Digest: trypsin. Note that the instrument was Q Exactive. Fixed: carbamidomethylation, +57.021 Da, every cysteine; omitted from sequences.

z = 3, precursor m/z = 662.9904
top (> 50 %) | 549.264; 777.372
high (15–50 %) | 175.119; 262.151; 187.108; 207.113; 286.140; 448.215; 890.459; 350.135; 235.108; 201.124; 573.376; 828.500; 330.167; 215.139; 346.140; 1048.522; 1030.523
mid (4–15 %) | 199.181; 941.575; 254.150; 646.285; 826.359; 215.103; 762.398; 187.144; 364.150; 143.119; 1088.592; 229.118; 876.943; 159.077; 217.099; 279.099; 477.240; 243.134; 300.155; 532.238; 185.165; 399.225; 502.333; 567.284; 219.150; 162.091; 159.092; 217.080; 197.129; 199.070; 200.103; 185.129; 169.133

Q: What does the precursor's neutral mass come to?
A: Evaluating 3 × (m/z − 1.00728) gives 1985.949 Da.

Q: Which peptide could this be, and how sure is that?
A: FSELAYDLGTLIDTGESR (confident)

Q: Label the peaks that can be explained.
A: 159.08 internal GT | 175.12 y1 | 185.13 internal LA | 187.14 internal TL-CO | 197.13 internal TL-H2O | 199.07 internal SE-H2O | 201.12 internal DL-CO | 207.11 a2 | 215.14 internal TL | 217.08 internal SE | 217.10 b2-H2O | 229.12 internal DL | 235.11 b2 | 243.13 internal EL | 262.15 y2 | 279.10 internal YD | 286.14 internal DLG | 330.17 internal SEL | 346.14 b3-H2O | 350.14 internal AYD | 364.15 b3 | 448.22 y4 | 477.24 b4 | 532.24 y5-NH3 | 549.26 y5 | 646.29 y6-H2O | 777.37 y7 | 826.36 b7 | 876.94 y16 2+ | 890.46 y8 | 1030.52 y10-H2O | 1048.52 y10

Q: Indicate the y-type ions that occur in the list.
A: y1, y2, y4, y5, y7, y8, y10 and y16.

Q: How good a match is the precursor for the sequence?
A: Error -4.4 ppm vs. calculated m/z 662.9933.

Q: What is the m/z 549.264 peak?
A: m/z: 549.264 | Ion: y5 | Description: the last 5 residues (TGESR), charge 1+